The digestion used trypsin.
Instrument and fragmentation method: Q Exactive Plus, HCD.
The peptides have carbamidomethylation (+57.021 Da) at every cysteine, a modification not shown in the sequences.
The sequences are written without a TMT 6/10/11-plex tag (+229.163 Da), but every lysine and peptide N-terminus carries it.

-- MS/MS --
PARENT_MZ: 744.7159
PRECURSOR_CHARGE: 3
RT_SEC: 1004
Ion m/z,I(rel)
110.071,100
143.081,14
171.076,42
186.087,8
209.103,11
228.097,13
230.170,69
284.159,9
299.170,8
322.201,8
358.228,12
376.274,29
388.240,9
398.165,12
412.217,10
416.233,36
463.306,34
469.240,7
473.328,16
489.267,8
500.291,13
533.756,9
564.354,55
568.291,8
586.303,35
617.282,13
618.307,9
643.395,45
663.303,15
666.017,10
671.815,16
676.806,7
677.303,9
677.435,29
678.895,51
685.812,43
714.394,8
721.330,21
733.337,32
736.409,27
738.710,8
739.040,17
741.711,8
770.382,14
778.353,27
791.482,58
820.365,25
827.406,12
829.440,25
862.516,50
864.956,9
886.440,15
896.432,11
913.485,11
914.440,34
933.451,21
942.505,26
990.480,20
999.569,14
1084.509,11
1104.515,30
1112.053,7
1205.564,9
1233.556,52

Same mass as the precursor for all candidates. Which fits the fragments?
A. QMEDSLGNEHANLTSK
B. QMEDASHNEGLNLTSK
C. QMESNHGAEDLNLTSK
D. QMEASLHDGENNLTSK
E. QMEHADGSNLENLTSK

Choose A, QMEDSLGNEHANLTSK. Ion types: b and y; matched: 20 for A, 11 for B, 11 for C, 10 for D and 10 for E.

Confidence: confident
Labelled peaks: imm. H 110.07, internal-AN 186.09, internal-HA 209.10, whole tag 230.17, internal-ANL 299.17, b1 358.23, y1 376.27, y2 463.31, b2 489.27, y7^2+ 500.29, y3 564.35, b3 618.31, b10-H2O^2+ 676.81, b10-NH3^2+ 677.30, y4 677.44, b10^2+ 685.81, b11^2+ 721.33, b4 733.34, precursor-H2O^3+ 738.71, precursor-NH3^3+ 739.04, b12^2+ 778.35, y5 791.48, b5 820.37, y6 862.52, b6 933.45, b7 990.48, y7 999.57, b8 1104.52, a9 1205.56, b9 1233.56